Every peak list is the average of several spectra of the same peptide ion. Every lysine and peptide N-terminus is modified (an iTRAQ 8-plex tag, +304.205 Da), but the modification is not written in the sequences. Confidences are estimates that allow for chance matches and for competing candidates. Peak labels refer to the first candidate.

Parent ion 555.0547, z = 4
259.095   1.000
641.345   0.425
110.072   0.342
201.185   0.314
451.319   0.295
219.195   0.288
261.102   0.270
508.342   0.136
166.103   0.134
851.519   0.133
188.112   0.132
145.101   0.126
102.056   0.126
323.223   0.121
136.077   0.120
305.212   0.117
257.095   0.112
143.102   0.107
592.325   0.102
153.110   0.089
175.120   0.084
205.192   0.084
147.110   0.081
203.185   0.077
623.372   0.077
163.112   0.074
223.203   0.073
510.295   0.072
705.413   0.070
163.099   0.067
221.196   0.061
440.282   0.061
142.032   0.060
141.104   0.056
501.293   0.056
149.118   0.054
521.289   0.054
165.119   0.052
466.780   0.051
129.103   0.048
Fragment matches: y_1 +K (451.319), y_2 +G (508.342), y_3 +N[Deamidated] (623.372), b_6++ (466.780), b_7++ +S (510.295), b_9++ +FD (641.345), b_7-H2O++ (501.293), immonium E (102.056), intact tag (305.212)
Match: LRGETASFDIEAN[Deamidated]GK (fairly high, 90%)
PTMs: deamidation on N13
Share of listed intensity explained: 23%
Source protein: DNA-directed RNA polymerase subunit beta (rpoB, P0A8V2)
Taxon: Escherichia coli
Stretches of unproven order: L1-A6, F8-D9, I10-A12

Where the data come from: The biological source of the sample is Escherichia coli. Tandem mass spectra were obtained by HCD.